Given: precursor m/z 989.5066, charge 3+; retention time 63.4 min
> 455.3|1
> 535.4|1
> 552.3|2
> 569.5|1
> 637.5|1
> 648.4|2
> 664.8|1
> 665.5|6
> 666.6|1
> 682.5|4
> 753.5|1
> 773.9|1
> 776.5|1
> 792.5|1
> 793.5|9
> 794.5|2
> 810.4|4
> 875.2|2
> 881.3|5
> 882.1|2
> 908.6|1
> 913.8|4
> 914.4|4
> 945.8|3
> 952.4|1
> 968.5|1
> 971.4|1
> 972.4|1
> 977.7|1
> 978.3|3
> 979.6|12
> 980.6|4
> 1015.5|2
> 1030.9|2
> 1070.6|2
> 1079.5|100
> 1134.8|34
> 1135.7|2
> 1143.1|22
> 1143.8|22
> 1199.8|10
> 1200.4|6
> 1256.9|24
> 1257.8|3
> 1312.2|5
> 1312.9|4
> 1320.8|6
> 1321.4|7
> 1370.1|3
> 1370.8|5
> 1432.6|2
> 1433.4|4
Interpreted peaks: {"979.6": "y8", "1030.9": "y17++", "1079.5": "y18++ +P", "1143.1": "y19++ +Q", "1199.8": "y20++ +I", "1256.9": "y21++ +N", "1320.8": "y22++ +Q", "1370.1": "y23++ +V", "682.5": "b6", "810.4": "b7 +Q", "665.5": "b6-NH3", "793.5": "b7-NH3", "794.5": "b7-NH3 isotope", "980.6": "y8 isotope"}
Top hit: INVQNIQPGLQSQFEKYPESYINTR - confident, 99%
Elemental formula: C132H204N36O42 | Calculated monoisotopic mass: 2965.4934 Da | Mass error: +1.5 ppm | Backbone bonds with an ion: 8 of 24 | From protein: Metalloendopeptidase (A0A8W8IUD6) | Position in protein: 198-222 | Protein's organism: Magallana gigas | Measured neutral mass: 2965.498 Da | Residues whose order the peaks leave open: I1-N2, G9-Y17, P18-R25

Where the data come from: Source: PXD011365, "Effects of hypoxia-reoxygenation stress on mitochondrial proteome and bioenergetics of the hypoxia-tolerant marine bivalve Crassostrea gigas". Biological source: Magallana gigas. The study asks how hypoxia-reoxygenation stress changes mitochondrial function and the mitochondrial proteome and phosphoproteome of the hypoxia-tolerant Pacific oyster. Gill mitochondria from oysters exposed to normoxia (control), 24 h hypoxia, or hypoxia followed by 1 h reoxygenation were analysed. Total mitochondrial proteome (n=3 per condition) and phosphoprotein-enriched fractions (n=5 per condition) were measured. Experimental condition: material: gill mitochondria. The protease used was trypsin. Fragmentation was carried out by CID. Low-resolution MS/MS; allow 0.5 m/z on fragment masses.